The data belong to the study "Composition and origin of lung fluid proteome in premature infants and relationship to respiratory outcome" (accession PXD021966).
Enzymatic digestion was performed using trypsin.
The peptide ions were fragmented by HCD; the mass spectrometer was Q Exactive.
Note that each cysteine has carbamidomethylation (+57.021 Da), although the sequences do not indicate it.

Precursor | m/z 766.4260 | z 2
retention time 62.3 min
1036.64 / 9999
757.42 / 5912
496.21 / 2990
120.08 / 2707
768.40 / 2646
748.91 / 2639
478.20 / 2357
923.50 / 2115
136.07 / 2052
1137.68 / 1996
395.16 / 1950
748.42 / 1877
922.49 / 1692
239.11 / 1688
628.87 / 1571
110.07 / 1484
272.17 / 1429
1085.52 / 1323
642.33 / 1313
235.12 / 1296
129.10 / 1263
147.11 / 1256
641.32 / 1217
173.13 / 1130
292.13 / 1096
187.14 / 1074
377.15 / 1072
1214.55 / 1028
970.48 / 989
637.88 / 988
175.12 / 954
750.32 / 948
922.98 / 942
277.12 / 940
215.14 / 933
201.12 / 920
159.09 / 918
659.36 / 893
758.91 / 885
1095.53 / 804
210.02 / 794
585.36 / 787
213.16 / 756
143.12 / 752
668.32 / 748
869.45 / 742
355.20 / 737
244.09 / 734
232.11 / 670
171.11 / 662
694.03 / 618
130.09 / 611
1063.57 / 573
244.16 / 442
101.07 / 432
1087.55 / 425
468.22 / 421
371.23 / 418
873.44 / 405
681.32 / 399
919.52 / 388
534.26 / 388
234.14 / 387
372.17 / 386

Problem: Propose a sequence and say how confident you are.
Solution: EQHTPQLLTLVPR
Est. probability: 0.99

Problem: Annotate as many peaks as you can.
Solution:
imm(Q) 101.07
imm(H) 110.07
y1 175.12
y2 272.17
y3 371.23
b3-H2O 377.15
b3 395.16
a4 468.22
b4-H2O 478.20
b4 496.21
y5 585.36
y11-H2O^2 628.87
y11^2 637.88
precursor-H2O^2 757.42
y9 1036.64
y10 1137.68

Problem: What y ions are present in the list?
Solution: y1, y2, y3, y5, y9, y10 and y11.